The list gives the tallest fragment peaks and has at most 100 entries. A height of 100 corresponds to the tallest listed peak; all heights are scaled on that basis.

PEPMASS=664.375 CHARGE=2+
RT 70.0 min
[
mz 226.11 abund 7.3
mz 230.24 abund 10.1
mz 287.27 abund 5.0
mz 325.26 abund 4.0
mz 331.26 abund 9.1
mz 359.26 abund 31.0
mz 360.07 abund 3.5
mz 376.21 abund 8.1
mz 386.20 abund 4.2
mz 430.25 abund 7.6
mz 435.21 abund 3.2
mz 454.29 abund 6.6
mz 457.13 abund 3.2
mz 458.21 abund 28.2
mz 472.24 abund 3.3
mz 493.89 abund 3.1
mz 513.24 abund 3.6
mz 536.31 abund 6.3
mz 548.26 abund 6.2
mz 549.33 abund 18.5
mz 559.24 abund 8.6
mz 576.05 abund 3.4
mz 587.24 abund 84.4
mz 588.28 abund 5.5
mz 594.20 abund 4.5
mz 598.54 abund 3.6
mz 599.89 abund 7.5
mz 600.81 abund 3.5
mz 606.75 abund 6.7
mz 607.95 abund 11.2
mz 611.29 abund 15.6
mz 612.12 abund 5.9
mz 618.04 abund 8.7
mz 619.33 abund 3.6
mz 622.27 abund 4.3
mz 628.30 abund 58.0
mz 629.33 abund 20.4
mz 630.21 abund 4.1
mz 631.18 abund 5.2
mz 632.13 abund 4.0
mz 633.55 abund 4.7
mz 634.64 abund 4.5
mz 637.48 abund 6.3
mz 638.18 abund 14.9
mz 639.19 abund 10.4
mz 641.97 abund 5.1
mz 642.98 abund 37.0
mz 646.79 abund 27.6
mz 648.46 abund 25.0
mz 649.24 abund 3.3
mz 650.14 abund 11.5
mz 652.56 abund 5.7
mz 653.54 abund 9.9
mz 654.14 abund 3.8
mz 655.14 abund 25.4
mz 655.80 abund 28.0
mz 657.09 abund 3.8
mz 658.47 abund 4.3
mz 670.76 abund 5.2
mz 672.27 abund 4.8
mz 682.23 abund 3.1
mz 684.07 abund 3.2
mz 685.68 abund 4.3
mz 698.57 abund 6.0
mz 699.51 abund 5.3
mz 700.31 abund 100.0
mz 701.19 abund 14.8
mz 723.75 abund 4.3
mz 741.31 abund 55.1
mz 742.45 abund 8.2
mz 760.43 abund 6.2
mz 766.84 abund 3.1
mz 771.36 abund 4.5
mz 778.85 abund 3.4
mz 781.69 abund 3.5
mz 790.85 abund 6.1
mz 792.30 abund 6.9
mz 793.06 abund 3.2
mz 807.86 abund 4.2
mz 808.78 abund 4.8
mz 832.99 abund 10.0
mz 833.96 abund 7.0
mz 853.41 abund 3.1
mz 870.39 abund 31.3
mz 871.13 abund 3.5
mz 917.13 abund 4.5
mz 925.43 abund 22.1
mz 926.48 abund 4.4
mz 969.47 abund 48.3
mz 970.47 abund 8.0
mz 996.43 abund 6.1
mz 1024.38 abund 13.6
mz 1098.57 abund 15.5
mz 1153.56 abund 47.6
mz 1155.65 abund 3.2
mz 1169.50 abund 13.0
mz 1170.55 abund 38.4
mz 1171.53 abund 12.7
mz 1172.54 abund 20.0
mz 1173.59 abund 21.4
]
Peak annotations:
- a1+, 331.26
- b1+, 359.26
- b1+ M+1, 360.07
- y3-NH3+, 386.20
- a2+, 430.25
- b2+, 458.21
- y4-H2O+, 513.24
- a3+, 559.24
- b3+, 587.24
- b3+ M+1, 588.28
- y5-NH3+, 611.29
- y5-NH3+ M+1, 612.12
- y5+, 628.30
- y5+ M+1, 629.33
- precursor-H2O++, 655.14
- b4-H2O+, 682.23
- b4+, 700.31
- b4+ M+1, 701.19
- y6+, 741.31
- y6+ M+1, 742.45
- y7-NH3+, 853.41
- y7+, 870.39
- b6+, 925.43
- b6+ M+1, 926.48
- y8+, 969.47
- y8+ M+1, 970.47
- b7+, 1024.38
- b8+, 1153.56
Call: (tmt)-EVEIPQVER (99%)
Modifications: a TMT 6/10/11-plex tag on the N-terminus | Elemental formula: C55[13C]4H99N14[15N]O19 | Calculated mass: 1326.7346 Da | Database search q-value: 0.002 | Protein match: Major facilitator superfamily domain-containing protein 6 (Mfsd6, Q8CBH5) | Location: 408-416 | Protein's organism: Mus musculus

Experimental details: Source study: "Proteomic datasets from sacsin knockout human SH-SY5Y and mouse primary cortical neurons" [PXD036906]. Origin (species): Mus musculus. Digestion enzyme: trypsin. The experiment used CID for fragmentation. Expect fragment mass errors of up to 0.5 m/z.